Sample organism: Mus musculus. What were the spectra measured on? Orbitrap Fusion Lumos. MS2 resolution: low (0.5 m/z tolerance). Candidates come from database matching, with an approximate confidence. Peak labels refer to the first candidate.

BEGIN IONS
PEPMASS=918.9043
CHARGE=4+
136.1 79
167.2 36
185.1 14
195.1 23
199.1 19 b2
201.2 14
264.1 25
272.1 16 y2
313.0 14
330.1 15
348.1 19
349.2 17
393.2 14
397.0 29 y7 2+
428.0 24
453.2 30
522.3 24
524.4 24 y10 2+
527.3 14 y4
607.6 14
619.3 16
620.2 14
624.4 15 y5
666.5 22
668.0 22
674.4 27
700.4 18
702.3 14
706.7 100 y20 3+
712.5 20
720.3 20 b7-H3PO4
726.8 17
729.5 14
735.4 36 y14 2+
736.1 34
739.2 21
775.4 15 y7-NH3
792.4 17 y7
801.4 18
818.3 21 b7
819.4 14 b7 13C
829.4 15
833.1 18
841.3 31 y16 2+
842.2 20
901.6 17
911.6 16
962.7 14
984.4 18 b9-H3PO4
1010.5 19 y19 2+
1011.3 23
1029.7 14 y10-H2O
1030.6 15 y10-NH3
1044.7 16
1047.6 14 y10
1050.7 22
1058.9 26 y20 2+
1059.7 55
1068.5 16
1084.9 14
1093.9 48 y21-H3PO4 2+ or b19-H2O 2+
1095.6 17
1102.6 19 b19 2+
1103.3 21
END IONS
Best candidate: TPS(ph)PPEEPS(ph)PLPS(ph)PTAS(ph)PNHTLAPASPAPVRPR
Confidence: moderate
Alternatives: T(ph)PSPPEEPS(ph)PLPS(ph)PTAS(ph)PNHTLAPASPAPVRPR - very weak; TPS(ph)PPEEPS(ph)PLPS(ph)PT(ph)ASPNHTLAPASPAPVRPR - very weak
The doubt is over which residue is modified.
Protein: Amphiphysin (Amph, Q7TQF7)